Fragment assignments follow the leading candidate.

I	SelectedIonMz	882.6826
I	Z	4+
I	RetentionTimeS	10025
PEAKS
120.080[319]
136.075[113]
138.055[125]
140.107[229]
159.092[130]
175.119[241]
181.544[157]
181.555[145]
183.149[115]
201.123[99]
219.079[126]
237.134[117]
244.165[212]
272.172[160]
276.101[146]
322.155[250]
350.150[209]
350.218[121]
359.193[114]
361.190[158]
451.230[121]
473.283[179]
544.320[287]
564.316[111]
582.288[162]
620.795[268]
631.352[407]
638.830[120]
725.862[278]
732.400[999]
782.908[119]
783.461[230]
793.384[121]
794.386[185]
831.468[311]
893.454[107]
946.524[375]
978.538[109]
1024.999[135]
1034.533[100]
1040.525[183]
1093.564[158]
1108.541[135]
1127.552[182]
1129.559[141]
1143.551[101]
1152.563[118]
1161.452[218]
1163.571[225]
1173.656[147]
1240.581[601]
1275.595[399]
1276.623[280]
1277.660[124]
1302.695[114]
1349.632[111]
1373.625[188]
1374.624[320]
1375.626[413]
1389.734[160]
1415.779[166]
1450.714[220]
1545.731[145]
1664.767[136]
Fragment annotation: 120.080 = F immonium, 159.092 = W immonium, 175.119 = y1, 237.134 = b2, 350.218 = b3, 359.193 = int. VTSA, 451.230 = int. HLAE, 473.283 = y4, 544.320 = y5, 582.288 = b11^2, 631.352 = y6, 638.830 = b12^2, 732.400 = y7, 831.468 = y8, 978.538 = y9, 1024.999 = b18^2, 1034.533 = b10, 1093.564 = y10, 1143.551 = y31^3, 1152.563 = b21^2, 1163.571 = b11, 1275.595 = b23^2, 1389.734 = b13, 1545.731 = y28-NH3^2
Top candidate: VHLAEK(+56.03)GDGAELIWDKDDPSAMDFVTSAANLR (moderate, 75%)
Precursor neutral mass: 3526.701 Da

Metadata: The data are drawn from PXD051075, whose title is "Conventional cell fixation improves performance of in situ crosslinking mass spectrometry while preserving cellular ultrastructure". Species in the dataset: Escherichia coli and Homo sapiens. Sample conditions: strain: A549; material: cells; treatment: 4% formaldehyde fixation; dose: 1 mM labeling reagent; time: 30 min labeling; medium: Ham's F-12K with 10% FBS. Digestion enzyme: trypsin. Peptides were fragmented with HCD and the spectra were recorded on Orbitrap Eclipse.